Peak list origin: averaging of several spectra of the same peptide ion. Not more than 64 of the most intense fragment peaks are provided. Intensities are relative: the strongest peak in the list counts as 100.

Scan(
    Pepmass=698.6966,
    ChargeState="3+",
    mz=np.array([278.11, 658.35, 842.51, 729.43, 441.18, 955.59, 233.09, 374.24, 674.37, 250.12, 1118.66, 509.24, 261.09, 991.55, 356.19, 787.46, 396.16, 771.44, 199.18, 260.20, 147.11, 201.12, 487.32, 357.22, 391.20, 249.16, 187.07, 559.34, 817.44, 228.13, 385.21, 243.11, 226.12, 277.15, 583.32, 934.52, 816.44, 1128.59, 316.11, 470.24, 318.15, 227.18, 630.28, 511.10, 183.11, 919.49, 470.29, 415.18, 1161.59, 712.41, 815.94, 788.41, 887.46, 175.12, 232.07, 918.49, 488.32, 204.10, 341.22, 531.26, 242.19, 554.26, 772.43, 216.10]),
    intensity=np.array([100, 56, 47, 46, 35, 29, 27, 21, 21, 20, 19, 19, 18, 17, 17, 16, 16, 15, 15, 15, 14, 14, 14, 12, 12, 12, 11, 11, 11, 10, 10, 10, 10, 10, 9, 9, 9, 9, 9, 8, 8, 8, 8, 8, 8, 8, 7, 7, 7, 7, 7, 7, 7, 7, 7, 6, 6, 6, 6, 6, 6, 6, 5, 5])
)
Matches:
1) LDNKPGYVN[Deamidated]TGFIDAEVLK (strong, 95%)
Mods: deamidation on N9
Monoisotopic mass: 2093.0681 Da
Explained intensity: 15%
From protein: Protein UshA (ushA, P07024)
Residues: 509-527
Species: Escherichia coli
Interpreted peaks: y1 147.11; y2 260.20; y5 559.34; y6 674.37; y7 787.46; y8 934.52; y9 991.55; b8 887.46; y2-H2O 242.19; y4-H2O 470.29; a2 201.12

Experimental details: The sample originates from Escherichia coli. Tandem mass spectra were obtained by HCD.